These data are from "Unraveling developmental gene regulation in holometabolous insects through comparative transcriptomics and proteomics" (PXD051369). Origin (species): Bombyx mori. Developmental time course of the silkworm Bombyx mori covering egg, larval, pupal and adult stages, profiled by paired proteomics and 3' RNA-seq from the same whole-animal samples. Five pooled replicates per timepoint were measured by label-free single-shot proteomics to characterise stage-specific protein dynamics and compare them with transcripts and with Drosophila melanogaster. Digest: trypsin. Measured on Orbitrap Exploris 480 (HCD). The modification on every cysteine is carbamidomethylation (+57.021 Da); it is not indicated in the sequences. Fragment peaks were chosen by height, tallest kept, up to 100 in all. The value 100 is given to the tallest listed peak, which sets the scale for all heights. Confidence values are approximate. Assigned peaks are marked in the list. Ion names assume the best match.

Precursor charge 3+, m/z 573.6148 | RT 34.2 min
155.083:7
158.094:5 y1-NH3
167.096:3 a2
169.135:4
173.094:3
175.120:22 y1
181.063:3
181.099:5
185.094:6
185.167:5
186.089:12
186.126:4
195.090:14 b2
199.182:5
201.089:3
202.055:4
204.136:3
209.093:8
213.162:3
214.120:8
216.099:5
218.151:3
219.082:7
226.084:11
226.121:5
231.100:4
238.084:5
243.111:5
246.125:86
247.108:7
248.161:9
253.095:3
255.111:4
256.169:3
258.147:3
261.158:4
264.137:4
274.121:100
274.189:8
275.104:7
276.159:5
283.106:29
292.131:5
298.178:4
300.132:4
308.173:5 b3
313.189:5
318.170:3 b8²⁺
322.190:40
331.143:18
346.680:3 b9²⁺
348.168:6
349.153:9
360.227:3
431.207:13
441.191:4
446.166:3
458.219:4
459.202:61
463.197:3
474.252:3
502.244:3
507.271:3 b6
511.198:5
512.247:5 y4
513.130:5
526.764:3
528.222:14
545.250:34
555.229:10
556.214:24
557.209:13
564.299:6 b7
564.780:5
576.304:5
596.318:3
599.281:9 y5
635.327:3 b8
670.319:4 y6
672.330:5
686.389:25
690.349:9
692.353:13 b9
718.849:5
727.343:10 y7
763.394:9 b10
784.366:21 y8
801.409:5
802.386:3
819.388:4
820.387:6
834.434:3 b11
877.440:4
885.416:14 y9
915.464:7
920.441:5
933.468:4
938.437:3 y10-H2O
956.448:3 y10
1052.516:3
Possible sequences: {"GHIAGAGAGAATGGASSYSR": "99%"}
Molecular formula: C70H111N25O26; Theoretical neutral mass: 1717.8132 Da; Error: +5.4 ppm; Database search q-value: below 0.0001; Measured neutral mass: 1717.823 Da; Order not fixed by the main ion series: G1-H2, A4-A6, S17-S19